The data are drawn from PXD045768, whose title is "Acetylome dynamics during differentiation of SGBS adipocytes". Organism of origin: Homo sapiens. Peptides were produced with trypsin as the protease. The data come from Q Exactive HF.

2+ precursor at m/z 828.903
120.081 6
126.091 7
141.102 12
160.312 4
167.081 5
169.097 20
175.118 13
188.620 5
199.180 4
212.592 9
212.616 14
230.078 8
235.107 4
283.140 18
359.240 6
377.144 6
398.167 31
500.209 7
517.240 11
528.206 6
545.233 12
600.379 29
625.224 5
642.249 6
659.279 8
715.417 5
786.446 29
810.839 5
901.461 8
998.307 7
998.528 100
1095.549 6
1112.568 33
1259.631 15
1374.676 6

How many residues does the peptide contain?
15 amino acid residues.

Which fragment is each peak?
y1 +R: 175.118
y3 +AL: 359.240
y5 +AK[Acetyl]: 600.379
y6 +D: 715.417
y7 +A: 786.446
y8 +D: 901.461
y9 +P: 998.528
y10 +N: 1112.568
y11 +F: 1259.631
y12 +D: 1374.676
b2 +PA: 169.097
b3 +N: 283.140
b4 +D: 398.167
b5 +F: 545.233
b6 +N: 659.279
y10-NH3: 1095.549
b5-NH3: 528.206
b6-NH3: 642.249
a2: 141.102
a5: 517.240
internal-ND: 230.078
internal-NDF: 377.144
immonium F: 120.081
immonium K(ac)-NH3: 126.091

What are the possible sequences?
PANDFNPDADAK[Acetyl]ALR (99%)

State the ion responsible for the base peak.
The ion observed at m/z 998.528 is y9. It represents the last 9 residues (PDADAKALR), charge 1+.